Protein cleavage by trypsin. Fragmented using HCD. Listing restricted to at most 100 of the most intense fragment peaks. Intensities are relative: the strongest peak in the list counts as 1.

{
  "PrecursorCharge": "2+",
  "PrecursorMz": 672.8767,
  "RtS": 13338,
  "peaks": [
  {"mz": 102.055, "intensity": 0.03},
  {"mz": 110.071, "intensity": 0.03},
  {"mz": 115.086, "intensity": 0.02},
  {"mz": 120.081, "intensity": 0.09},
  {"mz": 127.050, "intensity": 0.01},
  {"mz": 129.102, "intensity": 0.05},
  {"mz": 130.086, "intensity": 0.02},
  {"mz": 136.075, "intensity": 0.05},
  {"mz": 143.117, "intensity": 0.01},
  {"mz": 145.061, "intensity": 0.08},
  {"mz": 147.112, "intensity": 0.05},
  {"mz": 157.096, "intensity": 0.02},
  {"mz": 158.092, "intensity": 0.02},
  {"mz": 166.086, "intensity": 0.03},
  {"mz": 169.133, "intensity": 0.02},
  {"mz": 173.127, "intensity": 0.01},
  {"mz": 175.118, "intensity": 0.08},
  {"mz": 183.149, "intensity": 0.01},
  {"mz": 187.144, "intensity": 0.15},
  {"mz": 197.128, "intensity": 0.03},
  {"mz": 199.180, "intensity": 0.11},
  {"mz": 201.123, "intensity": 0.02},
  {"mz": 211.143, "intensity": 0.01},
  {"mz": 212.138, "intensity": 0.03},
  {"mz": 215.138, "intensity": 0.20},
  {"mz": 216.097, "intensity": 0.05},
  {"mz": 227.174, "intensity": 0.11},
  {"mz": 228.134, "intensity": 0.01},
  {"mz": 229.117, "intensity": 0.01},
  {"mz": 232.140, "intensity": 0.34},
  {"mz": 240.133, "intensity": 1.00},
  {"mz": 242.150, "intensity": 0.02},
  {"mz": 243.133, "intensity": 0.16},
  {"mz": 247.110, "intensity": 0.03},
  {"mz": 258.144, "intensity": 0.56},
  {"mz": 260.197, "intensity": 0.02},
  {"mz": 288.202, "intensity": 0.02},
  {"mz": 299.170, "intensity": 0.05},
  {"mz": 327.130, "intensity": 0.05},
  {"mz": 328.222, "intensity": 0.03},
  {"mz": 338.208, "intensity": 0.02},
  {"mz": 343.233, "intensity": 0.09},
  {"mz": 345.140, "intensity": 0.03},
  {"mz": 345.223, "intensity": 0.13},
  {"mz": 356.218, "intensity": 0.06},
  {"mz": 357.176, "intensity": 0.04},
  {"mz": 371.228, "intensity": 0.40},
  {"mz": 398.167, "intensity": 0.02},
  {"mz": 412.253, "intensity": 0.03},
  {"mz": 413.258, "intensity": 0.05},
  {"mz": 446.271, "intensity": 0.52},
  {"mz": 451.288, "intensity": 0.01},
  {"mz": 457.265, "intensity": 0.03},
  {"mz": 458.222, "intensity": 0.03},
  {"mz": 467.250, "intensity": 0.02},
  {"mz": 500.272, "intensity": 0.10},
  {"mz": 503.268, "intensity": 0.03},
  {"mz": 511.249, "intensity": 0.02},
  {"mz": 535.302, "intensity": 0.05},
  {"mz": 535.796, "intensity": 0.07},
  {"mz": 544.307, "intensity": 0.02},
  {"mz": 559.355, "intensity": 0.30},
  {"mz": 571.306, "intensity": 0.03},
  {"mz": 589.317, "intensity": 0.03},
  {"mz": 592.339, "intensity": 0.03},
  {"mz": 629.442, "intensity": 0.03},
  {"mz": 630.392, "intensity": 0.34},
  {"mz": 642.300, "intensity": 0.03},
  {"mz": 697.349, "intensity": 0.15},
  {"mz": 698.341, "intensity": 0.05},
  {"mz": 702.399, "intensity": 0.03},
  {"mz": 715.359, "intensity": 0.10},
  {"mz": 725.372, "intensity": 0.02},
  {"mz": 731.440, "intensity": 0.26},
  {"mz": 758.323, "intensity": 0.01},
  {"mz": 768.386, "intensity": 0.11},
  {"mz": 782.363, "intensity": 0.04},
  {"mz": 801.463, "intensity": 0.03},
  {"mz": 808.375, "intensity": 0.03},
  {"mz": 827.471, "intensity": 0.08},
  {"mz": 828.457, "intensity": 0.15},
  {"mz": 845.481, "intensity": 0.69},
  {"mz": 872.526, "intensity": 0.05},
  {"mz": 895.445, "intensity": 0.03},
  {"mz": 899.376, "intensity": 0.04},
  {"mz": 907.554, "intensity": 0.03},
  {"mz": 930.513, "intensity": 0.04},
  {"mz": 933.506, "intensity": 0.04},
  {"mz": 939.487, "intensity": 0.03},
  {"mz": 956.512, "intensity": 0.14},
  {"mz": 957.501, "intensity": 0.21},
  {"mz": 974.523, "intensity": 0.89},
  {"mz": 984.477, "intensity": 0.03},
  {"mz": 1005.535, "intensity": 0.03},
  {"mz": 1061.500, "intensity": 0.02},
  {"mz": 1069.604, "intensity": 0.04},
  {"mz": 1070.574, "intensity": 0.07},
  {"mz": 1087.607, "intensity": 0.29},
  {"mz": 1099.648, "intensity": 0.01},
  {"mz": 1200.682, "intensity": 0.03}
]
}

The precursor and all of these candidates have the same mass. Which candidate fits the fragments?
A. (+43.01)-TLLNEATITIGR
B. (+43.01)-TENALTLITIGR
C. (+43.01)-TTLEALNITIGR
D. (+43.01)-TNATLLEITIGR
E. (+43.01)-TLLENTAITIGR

Answer E: (+43.01)-TLLENTAITIGR. The b and y ion matches total 13 for A, 7 for B, 8 for C, 7 for D and 17 for E.

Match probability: 0.99
Interpreted peaks: 175.118 y1, 232.140 y2, 345.223 y3, 446.271 y4, 559.355 y5, 630.392 y6, 731.440 y7, 845.481 y8, 974.523 y9, 1087.607 y10, 544.307 y10(2+), 1200.682 y11, 145.061 b1, 258.144 b2, 371.228 b3, 500.272 b4, 715.359 b6, 158.092 y1-NH3, 827.471 y8-H2O, 828.457 y8-NH3, 956.512 y9-H2O, 957.501 y9-NH3, 1069.604 y10-H2O, 1070.574 y10-NH3, 535.302 y10-H2O(2+), 535.796 y10-NH3(2+), 592.339 y11-NH3(2+), 240.133 b2-H2O, 697.349 b6-H2O, 768.386 b7-H2O, 343.233 a3, 187.144 internal IT-CO, 197.128 internal IT-H2O, 199.180 internal LL-CO, 215.138 internal IT, 216.097 internal NT, 227.174 internal LL, 243.133 internal LE, 327.130 internal ENT-H2O, 328.222 internal ITI, 338.208 internal LLE-H2O, 345.140 internal ENT, 356.218 internal LLE, 357.176 internal LEN, 458.222 internal LENT, 102.055 E immonium